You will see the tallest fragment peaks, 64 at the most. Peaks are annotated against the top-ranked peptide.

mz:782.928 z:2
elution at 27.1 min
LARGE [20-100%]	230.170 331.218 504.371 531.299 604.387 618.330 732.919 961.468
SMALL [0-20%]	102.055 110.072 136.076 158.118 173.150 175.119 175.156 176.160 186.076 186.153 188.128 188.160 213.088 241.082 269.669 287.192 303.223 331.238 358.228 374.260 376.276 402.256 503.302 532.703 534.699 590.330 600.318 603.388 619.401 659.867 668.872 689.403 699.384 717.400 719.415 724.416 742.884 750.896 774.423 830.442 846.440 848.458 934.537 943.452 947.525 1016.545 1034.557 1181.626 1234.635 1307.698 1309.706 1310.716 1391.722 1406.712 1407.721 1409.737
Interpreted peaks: y_1 +K[TMT6plex] = 376.28; y_2 +K[Succinyl] = 604.39; y_3 +D = 719.42; y_4 +E = 848.46; y_5 +V = 947.53; y_6 +S = 1034.56; y_8 +AE = 1234.64; b_1 +[TMT6plex]-T = 331.22; b_2 +A = 402.26; b_3 +E = 531.30; b_4 +S = 618.33; b_5 +V = 717.40; b_6 +E = 846.44; b_7 +D = 961.47; y_4-18 = 830.44; y_6-18 = 1016.55; b_4-18 = 600.32; b_5-18 = 699.38; b_7-18 = 943.45; a_1 = 303.22; a_2 = 374.26; a_3 = 503.30; a_5 = 689.40; imm E = 102.06; whole tag = 230.17
Sequence: [TMT6plex]-TAESVEDK[Succinyl]K[TMT6plex] [0.90]
Chemical formula: C61[13C]8H115N13[15N]2O25
Monoisotopic mass: 1563.8398 Da
Taxon: Mus musculus
Neutral mass: 1563.841 Da
Residues whose order the peaks leave open: none

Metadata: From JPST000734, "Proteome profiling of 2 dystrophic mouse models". The biological source of the sample is Mus musculus. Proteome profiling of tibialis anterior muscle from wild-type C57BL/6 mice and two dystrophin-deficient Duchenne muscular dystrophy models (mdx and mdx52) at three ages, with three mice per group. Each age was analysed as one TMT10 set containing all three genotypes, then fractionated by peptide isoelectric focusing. Enzymatic digestion was performed using trypsin. Note that the data were acquired on Q Exactive with HCD fragmentation.